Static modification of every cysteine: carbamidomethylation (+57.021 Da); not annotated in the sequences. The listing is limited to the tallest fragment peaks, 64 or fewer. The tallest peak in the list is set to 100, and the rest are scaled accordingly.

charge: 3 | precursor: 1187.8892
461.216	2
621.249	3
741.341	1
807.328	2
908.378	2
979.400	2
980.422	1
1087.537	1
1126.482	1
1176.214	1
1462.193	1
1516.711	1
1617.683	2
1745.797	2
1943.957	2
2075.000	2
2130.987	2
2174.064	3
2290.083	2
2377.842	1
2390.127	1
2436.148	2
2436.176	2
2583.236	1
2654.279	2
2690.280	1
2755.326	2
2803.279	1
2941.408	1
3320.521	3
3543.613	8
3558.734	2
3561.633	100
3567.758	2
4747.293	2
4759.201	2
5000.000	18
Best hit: EISNDSLNGELTSAGDKLVMVDFFATWCGPCK
Estimated probability: 90%
Other candidates: none
Modifications: only the fixed ones; Error: +5.5 ppm; Bonds covered: 11 of 31
Fragment annotation: {"461.216": "y4", "621.249": "y5", "807.328": "y6", "908.378": "y7", "1126.482": "y9", "2130.987": "y18", "2803.279": "y25", "1943.957": "b19", "2075.000": "b20", "2174.064": "b21", "1087.537": "b21^2", "2436.148": "b23", "2583.236": "b24", "2654.279": "b25", "2755.326": "b26", "2941.408": "b27", "741.341": "b7-H2O", "1462.193": "b27-H2O^2", "3561.633": "p"}

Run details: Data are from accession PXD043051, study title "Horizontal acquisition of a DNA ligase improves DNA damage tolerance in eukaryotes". The analysed material came from Adineta vaga. Sample details: material: whole animal soluble protein extract. The digestion used trypsin. MS/MS acquired on timsTOF Pro.